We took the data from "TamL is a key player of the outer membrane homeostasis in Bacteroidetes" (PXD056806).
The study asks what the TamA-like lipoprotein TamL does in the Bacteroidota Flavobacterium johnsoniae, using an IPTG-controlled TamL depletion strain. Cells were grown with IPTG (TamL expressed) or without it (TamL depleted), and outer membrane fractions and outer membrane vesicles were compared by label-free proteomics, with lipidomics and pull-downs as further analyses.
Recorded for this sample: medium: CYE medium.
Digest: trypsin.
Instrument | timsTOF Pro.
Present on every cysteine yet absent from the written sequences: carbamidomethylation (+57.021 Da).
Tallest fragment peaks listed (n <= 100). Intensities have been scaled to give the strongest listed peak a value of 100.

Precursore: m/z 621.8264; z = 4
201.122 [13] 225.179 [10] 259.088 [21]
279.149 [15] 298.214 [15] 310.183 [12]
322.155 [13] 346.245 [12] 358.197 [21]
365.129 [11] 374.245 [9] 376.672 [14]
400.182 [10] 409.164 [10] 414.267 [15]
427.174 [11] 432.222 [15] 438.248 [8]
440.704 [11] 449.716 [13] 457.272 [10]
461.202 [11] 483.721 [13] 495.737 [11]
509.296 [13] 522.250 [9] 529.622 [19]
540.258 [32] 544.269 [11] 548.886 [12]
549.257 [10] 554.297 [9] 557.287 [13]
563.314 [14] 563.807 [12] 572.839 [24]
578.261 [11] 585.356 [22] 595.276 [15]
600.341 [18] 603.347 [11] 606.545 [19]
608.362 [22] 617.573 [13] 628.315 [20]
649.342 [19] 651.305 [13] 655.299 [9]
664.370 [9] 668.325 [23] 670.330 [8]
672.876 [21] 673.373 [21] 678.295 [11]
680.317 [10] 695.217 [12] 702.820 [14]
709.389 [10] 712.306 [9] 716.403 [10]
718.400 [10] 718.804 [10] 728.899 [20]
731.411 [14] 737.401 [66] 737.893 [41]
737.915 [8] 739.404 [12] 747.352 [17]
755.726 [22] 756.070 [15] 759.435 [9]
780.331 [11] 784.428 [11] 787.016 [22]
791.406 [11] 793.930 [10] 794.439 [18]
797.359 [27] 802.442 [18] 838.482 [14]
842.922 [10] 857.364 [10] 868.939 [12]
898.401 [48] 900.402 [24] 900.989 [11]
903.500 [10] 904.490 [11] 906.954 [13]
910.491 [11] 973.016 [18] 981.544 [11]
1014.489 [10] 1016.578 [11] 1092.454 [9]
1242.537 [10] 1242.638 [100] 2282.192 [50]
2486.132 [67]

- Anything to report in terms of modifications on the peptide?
  No, nothing to report.

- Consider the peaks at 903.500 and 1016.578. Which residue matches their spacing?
  A difference of 113.078 is observed; it matches leucine or isoleucine (L/I), residue mass 113.084.

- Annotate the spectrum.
  y3 +AKK 346.245, y5 +QE 603.347, y6 +Q 731.411, y7 +A 802.442, y8 +T 903.500, y9 +L 1016.578, y10++ +K 572.839, y11++ +A 608.362, y12++ +E 672.876, y13++ +E 737.401, y14++ +I 793.930, y14+++ 529.622, y15+++ +T 563.314, y17++ +QE 973.016, y20 +SHI 2282.192, b4 427.174, b5 +I 540.258, b6 +Q 668.325, b7 +E 797.359, b8 +T 898.401, b8++ 449.716, b14++ 791.406, y4-H2O 457.272, y7-H2O 784.428, y12-NH3++ 664.370, y13-NH3++ 728.899, b4-H2O 409.164, b5-H2O 522.250, b6-NH3 651.305, b7-NH3 780.331, b8-H2O++ 440.704, b16-NH3++ 868.939, prec-NH3++++ 617.573, prec++ 1242.638, y12++ isotope 673.373, y14++ isotope 794.439

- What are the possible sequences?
  AMSHIQETIEEAKLTAQQEAKK (0.99)

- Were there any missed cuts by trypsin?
  2, located after K13 and K21.

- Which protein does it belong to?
  Ribonuclease Y (rny, A5FNQ7), residues 170 to 191.

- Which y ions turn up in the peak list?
  y3, y5, y6, y7, y8, y9, y10, y11, y12, y13, y14, y15, y17 and y20.

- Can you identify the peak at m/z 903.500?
  Identity of m/z 903.500: y8 - the last 8 residues (TAQQEAKK), charge 1+.